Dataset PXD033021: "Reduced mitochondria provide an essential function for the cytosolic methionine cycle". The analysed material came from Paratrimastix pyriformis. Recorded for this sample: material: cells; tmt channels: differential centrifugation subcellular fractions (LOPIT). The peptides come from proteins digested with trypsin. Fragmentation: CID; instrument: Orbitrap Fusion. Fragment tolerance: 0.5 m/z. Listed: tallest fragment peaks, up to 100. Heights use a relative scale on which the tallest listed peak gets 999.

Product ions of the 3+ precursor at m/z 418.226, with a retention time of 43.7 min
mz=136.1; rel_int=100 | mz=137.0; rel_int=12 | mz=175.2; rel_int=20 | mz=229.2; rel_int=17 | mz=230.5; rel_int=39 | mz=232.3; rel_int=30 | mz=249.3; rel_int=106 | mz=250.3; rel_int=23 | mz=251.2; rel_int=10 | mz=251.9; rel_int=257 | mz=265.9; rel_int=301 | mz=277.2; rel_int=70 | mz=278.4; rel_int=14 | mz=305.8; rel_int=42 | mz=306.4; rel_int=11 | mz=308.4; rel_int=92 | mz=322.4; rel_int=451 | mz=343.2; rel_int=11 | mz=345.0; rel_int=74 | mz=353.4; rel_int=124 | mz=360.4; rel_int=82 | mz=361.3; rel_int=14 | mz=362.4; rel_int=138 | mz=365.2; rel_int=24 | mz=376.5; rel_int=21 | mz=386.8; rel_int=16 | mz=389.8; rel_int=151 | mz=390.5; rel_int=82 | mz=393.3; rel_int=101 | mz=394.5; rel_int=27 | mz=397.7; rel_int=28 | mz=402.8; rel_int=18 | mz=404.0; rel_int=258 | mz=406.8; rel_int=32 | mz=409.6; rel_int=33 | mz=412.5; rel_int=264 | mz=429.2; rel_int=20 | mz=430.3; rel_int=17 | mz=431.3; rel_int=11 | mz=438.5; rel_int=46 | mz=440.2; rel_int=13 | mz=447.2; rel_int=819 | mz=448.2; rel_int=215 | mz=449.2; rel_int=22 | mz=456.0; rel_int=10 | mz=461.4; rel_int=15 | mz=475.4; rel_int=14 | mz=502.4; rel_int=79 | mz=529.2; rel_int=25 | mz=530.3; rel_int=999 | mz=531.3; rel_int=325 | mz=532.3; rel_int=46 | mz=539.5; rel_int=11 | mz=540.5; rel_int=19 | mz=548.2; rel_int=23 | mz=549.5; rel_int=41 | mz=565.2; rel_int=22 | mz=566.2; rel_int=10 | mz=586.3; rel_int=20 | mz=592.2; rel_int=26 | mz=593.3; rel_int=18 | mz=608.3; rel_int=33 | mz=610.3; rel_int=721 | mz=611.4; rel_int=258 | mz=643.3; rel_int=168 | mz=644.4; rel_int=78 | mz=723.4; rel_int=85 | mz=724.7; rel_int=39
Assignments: [(232.3, "y2"), (360.4, "y3"), (610.3, "y5"), (305.8, "y5^2"), (723.4, "y6"), (362.4, "y6^2"), (393.3, "b1"), (530.3, "b2"), (265.9, "b2^2"), (643.3, "b3"), (322.4, "b3^2"), (404.0, "b4^2"), (429.2, "y4-18"), (353.4, "y6-18^2"), (365.2, "a1"), (447.2, "y4 or b5^2"), (412.5, "parent-18^3"), (136.1, "imm. Y"), (361.3, "y3 isotope"), (394.5, "b1 isotope"), (531.3, "b2 isotope"), (611.4, "y5 isotope"), (644.4, "b3 isotope")]
Top hit: [+229.1629]-YHLYSQGR
Assignment confidence: very high, 99%
Modifications: a TMT 6/10/11-plex tag on the N-terminus
Molecular formula: C54[13C]4H86N15[15N]O15
Theoretical neutral mass: 1251.6563 Da
Share of listed intensity explained: 74%
Observed mass: 1251.656 Da
Residues the ladder does not order: G7-R8